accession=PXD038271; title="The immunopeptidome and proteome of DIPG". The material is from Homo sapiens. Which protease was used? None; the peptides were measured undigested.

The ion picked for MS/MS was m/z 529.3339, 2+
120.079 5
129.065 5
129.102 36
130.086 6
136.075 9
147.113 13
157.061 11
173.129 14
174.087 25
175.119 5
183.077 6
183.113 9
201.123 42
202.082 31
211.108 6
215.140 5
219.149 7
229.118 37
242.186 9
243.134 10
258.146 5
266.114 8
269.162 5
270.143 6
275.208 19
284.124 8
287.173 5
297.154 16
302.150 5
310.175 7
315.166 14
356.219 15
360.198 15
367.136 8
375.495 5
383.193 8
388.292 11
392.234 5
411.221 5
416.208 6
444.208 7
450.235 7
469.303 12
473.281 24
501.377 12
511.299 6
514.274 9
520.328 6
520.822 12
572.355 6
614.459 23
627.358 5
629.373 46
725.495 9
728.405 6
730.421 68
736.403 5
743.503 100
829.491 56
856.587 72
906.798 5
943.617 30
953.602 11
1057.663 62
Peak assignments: y6 (743.503), y7 (856.587), precursor (1057.663), y1-H2O (129.102), b2 (202.082), y8 (943.617), a2 (174.087), y5 (614.459), y2 (275.208), b3-H2O (297.154), int. IEI (356.219), b3 (315.166), y1 (147.113), precursor-NH3²⁺ (520.822), y4 (501.377), int. IEII (469.303), y3 (388.292), y6-H2O (725.495), b4 (444.208), precursor-H2O²⁺ (520.328), y1-NH3 (130.086), a3 (287.173)
Ranked matches:
  NSIEIIIKK (0.99)
Formula: C48H88N12O14
Mass error: -1.0 ppm
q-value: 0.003
Protein match: Adhesion G-protein coupled receptor V1 (ADGRV1, Q8WXG9)
Position in protein: 250-258
Measured neutral mass: 1056.653 Da